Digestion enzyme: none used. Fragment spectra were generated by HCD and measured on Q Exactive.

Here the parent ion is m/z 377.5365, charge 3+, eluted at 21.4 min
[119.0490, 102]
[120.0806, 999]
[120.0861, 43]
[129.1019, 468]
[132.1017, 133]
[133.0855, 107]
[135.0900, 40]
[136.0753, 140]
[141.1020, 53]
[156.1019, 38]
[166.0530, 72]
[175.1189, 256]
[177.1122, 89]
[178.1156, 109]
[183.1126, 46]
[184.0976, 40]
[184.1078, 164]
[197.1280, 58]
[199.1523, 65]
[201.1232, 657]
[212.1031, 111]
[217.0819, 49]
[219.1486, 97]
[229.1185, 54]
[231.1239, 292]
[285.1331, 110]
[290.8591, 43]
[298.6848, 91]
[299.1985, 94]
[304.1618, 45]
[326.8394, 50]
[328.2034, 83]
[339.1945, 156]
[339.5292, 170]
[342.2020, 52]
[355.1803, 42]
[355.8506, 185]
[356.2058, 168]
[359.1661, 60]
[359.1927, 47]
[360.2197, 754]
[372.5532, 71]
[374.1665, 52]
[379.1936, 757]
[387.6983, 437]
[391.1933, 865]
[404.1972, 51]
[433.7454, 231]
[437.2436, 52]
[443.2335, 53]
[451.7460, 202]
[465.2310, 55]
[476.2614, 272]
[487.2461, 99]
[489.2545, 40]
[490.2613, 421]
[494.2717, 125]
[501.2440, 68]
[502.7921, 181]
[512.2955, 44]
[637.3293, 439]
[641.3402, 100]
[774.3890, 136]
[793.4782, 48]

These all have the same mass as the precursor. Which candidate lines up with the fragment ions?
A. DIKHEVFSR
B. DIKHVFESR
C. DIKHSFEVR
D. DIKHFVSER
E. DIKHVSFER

The peptide is DIKHFVSER (D). Matching the b and y ions to the spectrum gives 7 for A, 8 for B, 7 for C, 11 for D and 8 for E.

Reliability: high, 99%
Peak identities: 175.12 -> y1 | 304.16 -> y2 | 391.19 -> y3 | 490.26 -> y4 | 637.33 -> y5 | 774.39 -> y6 | 387.70 -> y6(2+) | 451.75 -> y7(2+) | 339.19 -> y8(3+) | 229.12 -> b2 | 494.27 -> b4 | 641.34 -> b5 | 374.17 -> y3-NH3 | 443.23 -> y7-NH3(2+) | 476.26 -> b4-H2O | 201.12 -> a2 | 217.08 -> internal-SE | 285.13 -> internal-HF | 512.30 -> internal-KHFV | 120.08 -> Imm-F | 339.53 -> y8(3+)+i